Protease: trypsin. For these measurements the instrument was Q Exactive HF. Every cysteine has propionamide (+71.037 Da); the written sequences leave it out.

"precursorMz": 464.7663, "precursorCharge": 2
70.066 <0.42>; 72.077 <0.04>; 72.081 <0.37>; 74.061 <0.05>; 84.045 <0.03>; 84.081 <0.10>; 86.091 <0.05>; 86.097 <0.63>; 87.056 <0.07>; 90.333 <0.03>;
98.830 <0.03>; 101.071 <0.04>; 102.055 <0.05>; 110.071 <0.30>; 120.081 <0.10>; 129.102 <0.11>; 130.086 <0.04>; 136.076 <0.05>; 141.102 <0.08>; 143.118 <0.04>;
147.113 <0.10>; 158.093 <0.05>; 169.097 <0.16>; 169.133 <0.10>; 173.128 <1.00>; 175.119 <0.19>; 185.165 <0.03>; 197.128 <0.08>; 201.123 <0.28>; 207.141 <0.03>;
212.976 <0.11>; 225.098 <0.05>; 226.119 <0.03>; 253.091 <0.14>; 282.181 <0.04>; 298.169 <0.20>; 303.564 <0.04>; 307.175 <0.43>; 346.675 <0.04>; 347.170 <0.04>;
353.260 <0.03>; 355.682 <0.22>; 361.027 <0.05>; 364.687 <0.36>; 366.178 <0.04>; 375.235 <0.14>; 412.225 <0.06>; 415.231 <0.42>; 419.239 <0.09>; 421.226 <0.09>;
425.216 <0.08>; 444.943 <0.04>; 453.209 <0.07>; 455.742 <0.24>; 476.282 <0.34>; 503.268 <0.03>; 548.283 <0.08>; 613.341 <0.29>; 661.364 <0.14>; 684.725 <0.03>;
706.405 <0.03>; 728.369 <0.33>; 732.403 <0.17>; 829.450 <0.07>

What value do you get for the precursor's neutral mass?
M = (m/z − 1.00728) × 2 = 927.518 Da.

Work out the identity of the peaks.
y1+ +R at 175.12, y3+ +PF at 419.24, y4+ +E at 548.28, y5+ +L at 661.36, y6+ +A at 732.40, y7+ +P at 829.45, y7++ at 415.23, b2+ +VP at 197.13, y1-NH3+ at 158.09, a2+ at 169.13, int(PAL) at 282.18, immonium P at 70.07, immonium V at 72.08, immonium E-H2O at 84.05, immonium L/I at 86.10, immonium E at 102.06, immonium F at 120.08

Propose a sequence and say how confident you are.
VPALEPFR
Assignment confidence: 0.99
Competing matches: nothing close